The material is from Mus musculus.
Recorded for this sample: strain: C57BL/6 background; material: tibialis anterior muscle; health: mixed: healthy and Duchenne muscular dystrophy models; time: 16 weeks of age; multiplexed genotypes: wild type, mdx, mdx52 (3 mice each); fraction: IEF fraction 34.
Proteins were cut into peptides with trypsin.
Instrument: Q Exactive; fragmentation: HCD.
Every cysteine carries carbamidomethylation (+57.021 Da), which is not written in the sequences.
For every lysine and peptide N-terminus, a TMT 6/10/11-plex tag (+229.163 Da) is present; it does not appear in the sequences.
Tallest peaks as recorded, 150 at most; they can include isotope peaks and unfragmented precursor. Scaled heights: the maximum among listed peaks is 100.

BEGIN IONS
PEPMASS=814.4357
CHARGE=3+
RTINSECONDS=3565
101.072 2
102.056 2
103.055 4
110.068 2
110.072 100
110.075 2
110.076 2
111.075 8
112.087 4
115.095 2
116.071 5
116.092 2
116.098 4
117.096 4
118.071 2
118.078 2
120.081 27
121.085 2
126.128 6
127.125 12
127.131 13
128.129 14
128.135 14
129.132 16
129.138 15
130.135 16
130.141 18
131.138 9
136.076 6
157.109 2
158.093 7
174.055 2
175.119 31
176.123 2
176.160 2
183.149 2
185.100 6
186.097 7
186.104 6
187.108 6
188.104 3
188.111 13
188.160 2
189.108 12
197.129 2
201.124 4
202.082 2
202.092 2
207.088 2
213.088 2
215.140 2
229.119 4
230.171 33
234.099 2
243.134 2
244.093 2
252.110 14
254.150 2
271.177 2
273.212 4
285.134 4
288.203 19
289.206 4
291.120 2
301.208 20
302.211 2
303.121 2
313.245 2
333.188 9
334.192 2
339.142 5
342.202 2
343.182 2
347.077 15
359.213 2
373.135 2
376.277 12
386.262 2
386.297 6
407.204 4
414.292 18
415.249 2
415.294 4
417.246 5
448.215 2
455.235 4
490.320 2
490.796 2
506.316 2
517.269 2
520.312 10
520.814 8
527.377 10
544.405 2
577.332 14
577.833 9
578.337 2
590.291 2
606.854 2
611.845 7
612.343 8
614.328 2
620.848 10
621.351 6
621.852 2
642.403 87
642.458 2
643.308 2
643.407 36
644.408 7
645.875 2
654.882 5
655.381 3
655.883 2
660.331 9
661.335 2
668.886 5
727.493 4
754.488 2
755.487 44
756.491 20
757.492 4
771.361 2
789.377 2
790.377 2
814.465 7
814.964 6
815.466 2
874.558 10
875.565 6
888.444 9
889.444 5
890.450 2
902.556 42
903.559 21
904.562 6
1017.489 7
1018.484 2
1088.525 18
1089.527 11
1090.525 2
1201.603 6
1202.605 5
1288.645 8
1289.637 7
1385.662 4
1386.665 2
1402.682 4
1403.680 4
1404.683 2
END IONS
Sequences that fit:
1. AIIDLFHNSIAEVENEELR | high, 99%
Chemical formula: C105[13C]4H174N27[15N]O35; Precursor error: +2.1 ppm; Bond coverage: 17 of 18; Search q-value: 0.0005
Fragment matches: {"102.056": "Imm-E", "110.072": "Imm-H", "111.075": "Imm-H iso1", "112.087": "Imm-R-NH3", "120.081": "Imm-F", "121.085": "Imm-F iso1", "126.128": "reporter", "127.125": "reporter", "127.131": "reporter", "128.129": "reporter", "128.135": "reporter", "129.132": "reporter", "129.138": "reporter", "130.135": "reporter", "130.141": "reporter", "131.138": "reporter", "157.109": "y1-H2O", "158.093": "y1-NH3", "175.119": "y1", "176.123": "y1 iso1", "201.124": "int. SI", "202.082": "int. NS", "215.140": "int. EL-CO", "229.119": "int. ID", "230.171": "cleaved tag", "243.134": "int. EL", "244.093": "int. EN", "252.110": "int. HN", "271.177": "y2-NH3", "273.212": "a1", "285.134": "int. FH", "288.203": "y2", "289.206": "y2 iso1", "301.208": "b1", "302.211": "b1 iso1", "339.142": "int. HNS", "342.202": "int. IID", "373.135": "int. ENE", "386.297": "a2", "414.292": "b2", "415.294": "b2 iso1", "417.246": "y3", "520.312": "b7^2", "520.814": "b7^2 iso1", "527.377": "b3", "577.332": "b8^2", "577.833": "b8^2 iso1", "578.337": "b8^2 iso2", "611.845": "b9-H2O^2", "612.343": "b9-H2O^2 iso1", "620.848": "b9^2", "621.351": "b9^2 iso1", "621.852": "b9^2 iso2", "642.403": "b4", "643.308": "y5-NH3", "643.407": "b4 iso1", "644.408": "b4 iso2", "660.331": "y5", "661.335": "y5 iso1", "727.493": "a5", "755.487": "b5", "756.491": "b5 iso1", "757.492": "b5 iso2", "771.361": "y6-H2O", "789.377": "y6", "790.377": "y6 iso1", "874.558": "a6", "875.565": "a6 iso1", "888.444": "y7", "889.444": "y7 iso1", "890.450": "y7 iso2", "902.556": "b6", "903.559": "b6 iso1", "904.562": "b6 iso2", "1017.489": "y8", "1018.484": "y8 iso1", "1088.525": "y9", "1089.527": "y9 iso1", "1090.525": "y9 iso2", "1201.603": "y10", "1202.605": "y10 iso1", "1288.645": "y11", "1289.637": "y11 iso1", "1385.662": "y12-NH3", "1386.665": "y12-NH3 iso1", "1402.682": "y12", "1403.680": "y12 iso1", "1404.683": "y12 iso2"}